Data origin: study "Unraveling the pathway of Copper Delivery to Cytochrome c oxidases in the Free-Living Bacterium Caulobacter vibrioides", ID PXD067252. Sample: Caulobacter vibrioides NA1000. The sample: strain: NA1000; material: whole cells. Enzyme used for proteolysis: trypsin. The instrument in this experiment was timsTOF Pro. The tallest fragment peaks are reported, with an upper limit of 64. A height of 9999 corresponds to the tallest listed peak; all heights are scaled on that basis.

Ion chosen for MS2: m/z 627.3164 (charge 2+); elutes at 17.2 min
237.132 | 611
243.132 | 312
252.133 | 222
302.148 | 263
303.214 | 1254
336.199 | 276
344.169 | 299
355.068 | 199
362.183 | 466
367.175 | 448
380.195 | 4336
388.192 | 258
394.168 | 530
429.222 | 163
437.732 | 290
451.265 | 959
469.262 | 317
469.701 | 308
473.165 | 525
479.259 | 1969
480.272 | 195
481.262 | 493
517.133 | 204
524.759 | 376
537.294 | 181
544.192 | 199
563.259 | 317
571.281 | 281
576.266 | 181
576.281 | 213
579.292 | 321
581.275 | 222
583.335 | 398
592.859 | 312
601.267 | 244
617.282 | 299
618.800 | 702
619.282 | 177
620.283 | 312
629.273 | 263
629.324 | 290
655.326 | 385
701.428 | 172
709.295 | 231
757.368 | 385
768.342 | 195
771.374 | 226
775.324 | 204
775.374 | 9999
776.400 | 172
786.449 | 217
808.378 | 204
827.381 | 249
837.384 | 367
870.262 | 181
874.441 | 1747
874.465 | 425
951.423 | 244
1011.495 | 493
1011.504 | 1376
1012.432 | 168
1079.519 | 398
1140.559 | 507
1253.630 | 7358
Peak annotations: 775.374: y6, 1253.630: p, 380.195: b3, 479.259: b4, 874.441: y7, 1011.504: y8, 303.214: y2, 451.265: a4, 618.800: p-NH3(2+), 237.132: int(HV), 1140.559: y9, 362.183: b3-H2O, 1079.519: b9, 757.368: y6-H2O, 243.132: b2, 437.732: y7(2+), 388.192: y6(2+), 601.267: int(PMEDK), 951.423: b8
Matches: {"IEHVPMEDKR": "99%"}
PTMs: none | Monoisotopic mass: 1252.6234 Da | Cleavages seen: 6 of 9 | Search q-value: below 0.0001 | Organism: Caulobacter vibrioides | Stretches of unproven order: P5-D8